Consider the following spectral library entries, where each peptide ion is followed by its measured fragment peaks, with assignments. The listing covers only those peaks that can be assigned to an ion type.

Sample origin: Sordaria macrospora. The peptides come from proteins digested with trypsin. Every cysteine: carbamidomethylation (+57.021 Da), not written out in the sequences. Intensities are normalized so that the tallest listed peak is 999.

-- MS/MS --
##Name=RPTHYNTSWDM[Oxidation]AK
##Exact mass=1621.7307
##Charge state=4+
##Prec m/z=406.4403
| m/e | INTENSITY | assignment |
| ---: | ---: | ---: |
| 112.087 | 28 | immonium R-NH3 |
| 129.102 | 233 | y1-H2O |
| 130.087 | 91 | y1-NH3 |
| 136.076 | 973 | immonium Y |
| 147.113 | 123 | y1 |
| 159.092 | 999 | immonium W |
| 200.140 | 45 | y2-H2O |
| 201.124 | 236 | y2-NH3 |
| 218.150 | 202 | y2 |
| 246.637 | 45 | b4++ |
| 254.161 | 127 | b2 |
| 263.071 | 90 | int. DM[Oxidation] |
| 278.116 | 31 | int. YN |
| 301.187 | 163 | y3-CH4SO |
| 325.137 | 26 | y5-NH3++ |
| 328.172 | 40 | b5++ |
| 355.210 | 44 | b3 |
| 365.186 | 203 | y3 |
| 416.214 | 392 | y4-CH4SO |
| 435.713 | 65 | b7++ |
| 462.203 | 68 | y4-H2O |
| 464.272 | 80 | a4 |
| 480.212 | 486 | y4 |
| 492.267 | 818 | b4 |
| 602.290 | 321 | y5-CH4SO |
| 655.327 | 199 | b5 |
| 666.289 | 369 | y5 |
| 741.379 | 177 | a6 |
| 769.377 | 535 | b6 |
| 852.414 | 303 | b7-H2O |
How sure: 99%

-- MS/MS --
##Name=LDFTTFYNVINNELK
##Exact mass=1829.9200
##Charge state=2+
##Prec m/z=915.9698
| m/e | INTENSITY | assignment |
| ---: | ---: | ---: |
| 129.102 | 72 | y1-H2O |
| 130.086 | 43 | y1-NH3 |
| 136.076 | 93 | immonium Y |
| 147.113 | 64 | y1 |
| 201.123 | 107 | a2 |
| 221.128 | 130 | int. FT-CO |
| 229.117 | 269 | b2 |
| 231.112 | 136 | int. FT-H2O |
| 235.106 | 33 | int. DF-CO |
| 244.091 | 37 | int. NE |
| 249.122 | 126 | int. FT |
| 260.196 | 71 | y2 |
| 263.102 | 63 | int. DF |
| 346.138 | 124 | int. DFT-H2O |
| 358.133 | 32 | int. NNE |
| 364.152 | 40 | int. DFT |
| 376.187 | 176 | b3 |
| 459.221 | 62 | b4-H2O |
| 477.229 | 45 | b4 |
| 560.271 | 81 | b5-H2O |
| 600.293 | 67 | y5-NH3 |
| 617.325 | 487 | y5 |
| 730.408 | 433 | y6 |
| 829.470 | 269 | y7 |
| 943.517 | 665 | y8 |
| 1106.584 | 999 | y9 |
| 1253.629 | 184 | y10 |
| 1354.697 | 116 | y11 |
How sure: 99%

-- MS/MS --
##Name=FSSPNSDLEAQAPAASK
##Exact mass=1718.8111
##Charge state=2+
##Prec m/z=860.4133
| m/e | INTENSITY | assignment |
| ---: | ---: | ---: |
| 120.079 | 128 | immonium F |
| 129.102 | 43 | y1-H2O |
| 130.086 | 25 | y1-NH3 |
| 147.113 | 65 | y1 |
| 157.097 | 36 | int. SP-CO |
| 167.081 | 39 | int. SP-H2O |
| 169.097 | 34 | int. AP |
| 184.108 | 39 | int. PN-CO |
| 185.091 | 43 | int. SP |
| 207.113 | 44 | a2 |
| 212.102 | 200 | int. PN |
| 216.135 | 32 | y2-H2O |
| 217.097 | 160 | b2-H2O |
| 234.144 | 194 | y2 |
| 235.107 | 21 | b2 |
| 240.134 | 57 | int. APA |
| 281.124 | 100 | int. SPN-H2O |
| 299.133 | 102 | int. SPN |
| 304.129 | 100 | b3-H2O |
| 305.182 | 135 | y3 |
| 327.166 | 45 | int. PAAS |
| 376.219 | 48 | y4 |
| 386.167 | 35 | int. SSPN |
| 414.161 | 203 | int. PNSD |
| 455.260 | 55 | y5-H2O |
| 473.270 | 999 | y5 |
| 526.297 | 32 | y6-H2O |
| 527.243 | 70 | int. PNSDL |
| 544.309 | 431 | y6 |
| 655.340 | 93 | y7-NH3 |
| 656.292 | 89 | int. PNSDLE |
| 672.367 | 170 | y7 |
| 699.846 | 500 | y14++ |
| 734.358 | 104 | y15-H2O++ |
| 734.844 | 53 | y15-NH3++ |
| 735.301 | 28 | b7 |
| 743.404 | 576 | y8 |
| 854.432 | 46 | y9-H2O |
| 872.445 | 485 | y9 |
| 985.529 | 328 | y10 |
| 1100.557 | 285 | y11 |
| 1187.591 | 469 | y12 |
| 1247.548 | 25 | b12 |
| 1301.626 | 224 | y13 |
| 1380.673 | 231 | y14-H2O |
| 1398.686 | 217 | y14 |
How sure: 99%

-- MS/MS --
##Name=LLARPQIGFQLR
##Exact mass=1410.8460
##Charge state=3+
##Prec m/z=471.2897
| m/e | INTENSITY | assignment |
| ---: | ---: | ---: |
| 101.070 | 10 | immonium Q |
| 120.081 | 33 | immonium F |
| 158.092 | 14 | y1-NH3 |
| 175.119 | 61 | y1 |
| 199.180 | 279 | a2 |
| 226.118 | 21 | int. PQ |
| 227.175 | 48 | b2 |
| 228.145 | 45 | int. AR |
| 271.175 | 17 | y2-NH3 |
| 288.202 | 11 | y2 |
| 340.214 | 16 | b6++ |
| 341.229 | 32 | int. LAR |
| 416.261 | 17 | y3 |
| 453.254 | 16 | int. ARPQ |
| 479.777 | 32 | y8++ |
| 549.315 | 19 | y9-NH3++ |
| 557.827 | 27 | y9++ |
| 563.331 | 36 | y4 |
| 584.833 | 36 | y10-NH3++ |
| 593.344 | 999 | y10++ |
| 620.353 | 136 | y5 |
| 641.373 | 33 | y11-NH3++ |
| 649.887 | 616 | y11++ |
| 651.428 | 20 | a6 |
| 679.424 | 66 | b6 |
| 733.435 | 42 | y6 |
| 941.523 | 11 | y8-NH3 |
| 958.544 | 202 | y8 |
How sure: 99%

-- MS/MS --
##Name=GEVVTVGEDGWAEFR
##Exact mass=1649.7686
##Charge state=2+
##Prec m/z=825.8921
| m/e | INTENSITY | assignment |
| ---: | ---: | ---: |
| 157.097 | 11 | int. VG |
| 159.077 | 47 | a2 |
| 171.149 | 57 | int. VV-CO |
| 173.129 | 81 | int. VT-CO |
| 175.119 | 56 | y1 |
| 183.113 | 38 | int. VT-H2O |
| 187.071 | 302 | b2 |
| 199.144 | 24 | int. VV |
| 201.123 | 82 | int. VT |
| 229.118 | 13 | int. EV |
| 258.145 | 93 | a3 |
| 282.181 | 60 | int. VVT-H2O |
| 286.140 | 629 | b3 |
| 300.192 | 33 | int. VVT |
| 322.187 | 177 | y2 |
| 357.214 | 69 | a4 |
| 385.206 | 113 | b4 |
| 387.187 | 108 | int. TVGE |
| 458.259 | 28 | a5 |
| 468.244 | 224 | b5-H2O |
| 486.254 | 96 | b5 |
| 522.269 | 102 | y4 |
| 567.309 | 73 | b6-H2O |
| 708.350 | 17 | y5 |
| 765.367 | 403 | y6 |
| 880.393 | 156 | y7 |
| 1009.436 | 128 | y8 |
| 1049.439 | 36 | y9-NH3 |
| 1066.458 | 999 | y9 |
| 1165.525 | 302 | y10 |
| 1166.528 | 344 | y10 M+1 |
| 1249.545 | 40 | y11-NH3 |
| 1365.635 | 40 | y12 |
How sure: 99%

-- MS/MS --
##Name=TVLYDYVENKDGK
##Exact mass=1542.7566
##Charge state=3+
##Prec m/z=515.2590
| m/e | INTENSITY | assignment |
| ---: | ---: | ---: |
| 130.086 | 22 | y1-NH3 |
| 136.075 | 334 | immonium Y |
| 147.113 | 30 | y1 |
| 173.128 | 999 | a2 |
| 186.124 | 17 | y2-H2O |
| 201.123 | 258 | b2 |
| 204.134 | 142 | y2 |
| 235.143 | 28 | int. YV-CO |
| 243.144 | 21 | int. NK |
| 249.159 | 283 | int. LY-CO |
| 251.103 | 74 | int. YD-CO |
| 263.140 | 13 | int. YV |
| 277.154 | 69 | int. LY |
| 279.097 | 104 | int. YD |
| 314.206 | 13 | b3 |
| 319.161 | 46 | y3 |
| 378.166 | 23 | int. DYV |
| 392.180 | 132 | int. LYD |
| 442.160 | 44 | int. YDY |
| 447.256 | 38 | y4 |
| 476.740 | 12 | y8++ |
| 487.214 | 21 | int. ENKD |
| 541.225 | 11 | int. YDYV |
| 543.287 | 11 | y5-H2O |
| 561.297 | 95 | y5 |
| 672.331 | 90 | y11++ |
| 673.315 | 19 | y6-NH3 |
| 690.342 | 211 | y6 |
| 771.400 | 11 | y7-H2O |
| 789.409 | 185 | y7 |
| 934.464 | 10 | y8-H2O |
| 952.472 | 153 | y8 |
| 1049.491 | 20 | y9-H2O |
| 1050.471 | 27 | y9-NH3 |
| 1067.500 | 313 | y9 |
| 1230.567 | 98 | y10 |
How sure: 99%